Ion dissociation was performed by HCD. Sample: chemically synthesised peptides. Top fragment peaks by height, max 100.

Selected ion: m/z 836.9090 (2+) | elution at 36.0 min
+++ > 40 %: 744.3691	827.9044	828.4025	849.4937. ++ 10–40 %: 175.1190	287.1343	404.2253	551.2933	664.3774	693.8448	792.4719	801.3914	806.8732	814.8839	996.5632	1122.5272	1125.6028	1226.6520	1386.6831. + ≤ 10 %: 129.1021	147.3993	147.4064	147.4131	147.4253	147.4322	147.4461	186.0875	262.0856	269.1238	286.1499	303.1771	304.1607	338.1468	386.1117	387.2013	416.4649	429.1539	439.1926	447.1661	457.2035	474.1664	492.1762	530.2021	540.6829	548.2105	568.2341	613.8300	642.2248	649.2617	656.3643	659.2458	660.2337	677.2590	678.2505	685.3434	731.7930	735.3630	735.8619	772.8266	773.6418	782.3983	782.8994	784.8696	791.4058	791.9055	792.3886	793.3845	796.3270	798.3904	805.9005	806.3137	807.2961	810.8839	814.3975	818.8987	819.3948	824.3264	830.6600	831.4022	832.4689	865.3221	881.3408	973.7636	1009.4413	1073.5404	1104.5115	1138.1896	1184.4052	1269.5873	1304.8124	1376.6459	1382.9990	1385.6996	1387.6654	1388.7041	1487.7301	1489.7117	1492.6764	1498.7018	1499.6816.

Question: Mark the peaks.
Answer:
- 175.1190: y1
- 303.1771: y2
- 404.2253: y3
- 551.2933: y4
- 664.3774: y5
- 792.4719: y6
- 849.4937: y7
- 996.5632: y8
- 1125.6028: y9
- 1226.6520: y10
- 613.8300: y10(2+)
- 1386.6831: y11
- 693.8448: y11(2+)
- 1487.7301: y12
- 744.3691: y12(2+)
- 801.3914: y13(2+)
- 186.0875: b2
- 287.1343: b3
- 447.1661: b4
- 548.2105: b5
- 677.2590: b6
- 824.3264: b7
- 881.3408: b8
- 1009.4413: b9
- 1122.5272: b10
- 1269.5873: b11
- 1498.7018: b13
- 286.1499: y2-17
- 387.2013: y3-17
- 832.4689: y7-17
- 735.3630: y12-18(2+)
- 735.8619: y12-17(2+)
- 792.3886: y13-18(2+)
- 269.1238: b3-18
- 429.1539: b4-18
- 530.2021: b5-18
- 659.2458: b6-18
- 660.2337: b6-17
- 806.3137: b7-18
- 807.2961: b7-17
- 1104.5115: b10-18
- 649.2617: a6
- 796.3270: a7
- 827.9044: precursor-18(2+)
- 828.4025: precursor-17(2+)
- 262.0856: internal TC(+57.02)
- 492.1762: internal TC(+57.02)TE

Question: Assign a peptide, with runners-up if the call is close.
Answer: ANTC(+57.02)TEFGKIFTQR - 99%

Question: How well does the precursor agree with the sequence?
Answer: The calculated value is m/z 836.9092, and the resulting error is -0.3 ppm.

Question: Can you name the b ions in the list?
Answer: b2, b3, b4, b5, b6, b7, b8, b9, b10, b11 and b13.

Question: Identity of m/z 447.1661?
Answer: m/z 447.1661: b4, the first 4 residues (ANTC), charge 1+.